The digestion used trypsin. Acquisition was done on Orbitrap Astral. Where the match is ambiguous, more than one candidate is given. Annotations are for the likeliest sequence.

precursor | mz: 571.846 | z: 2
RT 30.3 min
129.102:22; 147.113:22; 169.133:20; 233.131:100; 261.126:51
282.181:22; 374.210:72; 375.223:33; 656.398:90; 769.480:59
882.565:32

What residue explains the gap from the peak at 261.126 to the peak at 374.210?
Spacing 113.084 -> leucine or isoleucine (L/I), residue mass 113.084.

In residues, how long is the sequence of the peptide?
Residue count: 10.

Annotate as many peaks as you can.
233.131 → a2
656.398 → y6
374.210 → b3
769.480 → y7
261.126 → b2
375.223 → y3
882.565 → y8
282.181 → internal IPA
129.102 → y1-H2O
147.113 → y1

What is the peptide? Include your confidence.
M(ox)LIIPAIDLK
Posterior probability: 0.99

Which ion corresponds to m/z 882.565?
m/z 882.565 is labelled y8, which refers to the last 8 residues (IIPAIDLK), charge 1+.

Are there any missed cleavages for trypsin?
Count: 0.

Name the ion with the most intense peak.
The signal at m/z 233.131 corresponds to a2, namely the first 2 residues (ML), charge 1+, minus CO.

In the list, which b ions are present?
b2 and b3.